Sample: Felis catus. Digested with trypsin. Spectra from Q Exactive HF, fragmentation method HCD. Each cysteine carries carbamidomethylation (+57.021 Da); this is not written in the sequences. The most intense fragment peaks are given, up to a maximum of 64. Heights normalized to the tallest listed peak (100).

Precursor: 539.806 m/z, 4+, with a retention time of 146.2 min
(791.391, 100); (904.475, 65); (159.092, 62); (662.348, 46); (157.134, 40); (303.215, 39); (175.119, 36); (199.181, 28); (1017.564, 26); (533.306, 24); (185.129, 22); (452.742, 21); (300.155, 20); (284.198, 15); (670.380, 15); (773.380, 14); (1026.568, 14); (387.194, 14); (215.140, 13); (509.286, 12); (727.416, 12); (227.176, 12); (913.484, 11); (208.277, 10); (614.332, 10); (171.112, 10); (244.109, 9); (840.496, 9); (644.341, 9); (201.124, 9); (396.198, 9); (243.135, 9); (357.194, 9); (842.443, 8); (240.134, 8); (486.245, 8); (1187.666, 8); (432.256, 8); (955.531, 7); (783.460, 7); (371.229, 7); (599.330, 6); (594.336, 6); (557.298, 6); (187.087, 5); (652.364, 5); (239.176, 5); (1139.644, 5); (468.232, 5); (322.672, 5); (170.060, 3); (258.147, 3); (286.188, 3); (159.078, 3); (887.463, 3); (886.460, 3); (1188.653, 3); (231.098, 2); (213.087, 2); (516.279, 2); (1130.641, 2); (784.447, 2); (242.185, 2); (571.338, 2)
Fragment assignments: 157.134 -> a_2, 159.092 -> immonium W, 171.112 -> int. GL, 175.119 -> y_1, 185.129 -> b_2, 199.181 -> int. LL-CO, 213.087 -> int. ET-H2O, 215.140 -> int. EL-CO, 227.176 -> int. LL, 231.098 -> int. ET, 240.134 -> int. KE-H2O, 242.185 -> int. LK, 243.135 -> int. EL, 244.109 -> int. WG, 258.147 -> int. KE, 284.198 -> int. GLL, 286.188 -> y_2-NH3, 300.155 -> b_3, 303.215 -> y_2, 322.672 -> y_5-H2O(2+), 357.194 -> int. LWG, 371.229 -> int. LKE, 387.194 -> y_6-H2O(2+), 396.198 -> y_6(2+), 432.256 -> y_3, 452.742 -> y_7(2+), 509.286 -> y_8(2+), 516.279 -> y_4-NH3, 533.306 -> y_4, 594.336 -> y_10(2+), 644.341 -> y_5-H2O, 652.364 -> b_6-H2O, 662.348 -> y_5, 670.380 -> b_6, 773.380 -> y_6-H2O, 783.460 -> b_7, 791.391 -> y_6, 886.460 -> y_7-H2O, 887.463 -> y_7-H2O iso1, 904.475 -> y_7, 1017.564 -> y_8, 1026.568 -> b_9, 1130.641 -> y_9, 1139.644 -> b_10, 1187.666 -> y_10
Leading candidate: LADLKELWGLLIEETEKR (0.99)
Modified residues: none; Bonds covered: 14 of 17; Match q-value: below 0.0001; Species: Felis catus; Measured neutral mass: 2155.195 Da; Residues the ladder does not order: L1-A2, L4-E6